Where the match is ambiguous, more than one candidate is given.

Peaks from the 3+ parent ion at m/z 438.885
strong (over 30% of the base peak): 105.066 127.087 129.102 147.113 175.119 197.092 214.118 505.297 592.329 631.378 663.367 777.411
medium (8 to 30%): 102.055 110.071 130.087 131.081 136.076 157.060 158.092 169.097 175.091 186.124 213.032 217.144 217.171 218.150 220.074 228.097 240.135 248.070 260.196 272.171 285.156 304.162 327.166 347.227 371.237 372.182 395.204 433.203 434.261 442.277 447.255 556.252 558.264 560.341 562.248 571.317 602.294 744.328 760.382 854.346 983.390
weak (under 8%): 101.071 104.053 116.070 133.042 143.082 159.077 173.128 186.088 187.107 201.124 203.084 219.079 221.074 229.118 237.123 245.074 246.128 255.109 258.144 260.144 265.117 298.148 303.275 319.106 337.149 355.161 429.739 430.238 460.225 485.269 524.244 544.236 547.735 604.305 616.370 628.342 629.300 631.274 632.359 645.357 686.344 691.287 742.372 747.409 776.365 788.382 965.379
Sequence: ARGDTGADEAVPR (confidence 0.90)
Formula: C52H87N19O21
Share of listed intensity explained: 14%
Source protein: DOMON domain-containing protein FRRS1L (FRRS1L, Q9P0K9)
Species: Homo sapiens
Residues the ladder does not order: A1-G6
Peak labels: 175.119 -> y1; 272.171 -> y2; 371.237 -> y3; 186.124 -> y3^2+; 442.277 -> y4; 571.317 -> y5; 686.344 -> y6; 558.264 -> b6; 629.300 -> b7; 744.328 -> b8; 158.092 -> y1-NH3; 562.248 -> b12-NH3^2+; 102.055 -> E immonium
Further peaks fit a co-eluting peptide: VNASASSLK, 2+, precursor 438.74. Ions: 147.113 -> y1; 214.118 -> b2; 260.196 -> y2; 285.156 -> b3; 347.227 -> y3; 434.261 -> y4; 505.297 -> y5; 592.329 -> y6; 663.367 -> y7; 777.411 -> y8

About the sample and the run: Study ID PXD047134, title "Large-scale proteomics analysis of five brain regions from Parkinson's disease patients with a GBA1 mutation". Organism of origin: Homo sapiens. Sample details: material: brain tissue; clinical group: idiopathic Parkinson's disease. Cleaved with trypsin. Precursors were fragmented using HCD; instrument: Q Exactive HF.